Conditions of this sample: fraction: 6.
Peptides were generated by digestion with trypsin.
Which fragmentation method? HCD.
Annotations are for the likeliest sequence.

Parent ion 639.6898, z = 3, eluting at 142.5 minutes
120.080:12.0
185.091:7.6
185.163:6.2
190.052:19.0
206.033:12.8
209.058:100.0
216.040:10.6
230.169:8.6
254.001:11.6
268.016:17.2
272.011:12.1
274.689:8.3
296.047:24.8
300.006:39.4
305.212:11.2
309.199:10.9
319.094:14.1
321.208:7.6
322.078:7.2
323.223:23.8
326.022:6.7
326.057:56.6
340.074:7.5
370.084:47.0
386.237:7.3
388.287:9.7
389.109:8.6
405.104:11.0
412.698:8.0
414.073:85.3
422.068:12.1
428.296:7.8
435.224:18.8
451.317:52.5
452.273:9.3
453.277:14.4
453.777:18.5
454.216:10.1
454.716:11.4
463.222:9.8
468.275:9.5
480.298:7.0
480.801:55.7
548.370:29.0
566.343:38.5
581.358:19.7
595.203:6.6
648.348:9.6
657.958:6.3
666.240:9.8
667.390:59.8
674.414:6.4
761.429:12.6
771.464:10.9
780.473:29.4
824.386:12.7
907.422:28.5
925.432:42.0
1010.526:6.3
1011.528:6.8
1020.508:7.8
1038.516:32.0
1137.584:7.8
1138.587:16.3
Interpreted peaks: 667.390 -> y3, 451.317 -> y1, 925.432 -> b4, 566.343 -> y2, 1038.516 -> b5, 780.473 -> y4, 907.422 -> b4-H2O, 581.358 -> b2, 824.386 -> b3, 305.212 -> tag ion, 216.040 -> immonium Y(ph), 468.275 -> b1, 1020.508 -> b5-H2O, 1137.584 -> b6, 1011.528 -> a5 iso1, 1010.526 -> a5
Call: (+304.21)-YLY(+79.97)TLVITDK(+304.21) - 0.99
Modifications: a TMTpro tag on the N-terminus, phosphorylation on Y3 and a TMTpro tag on K10; Monoisotopic mass: 1916.0557 Da; Share of listed intensity explained: 30%; Cleavages seen: 9 of 9; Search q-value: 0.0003; Neutral mass: 1916.048 Da; Residues the ladder does not order: none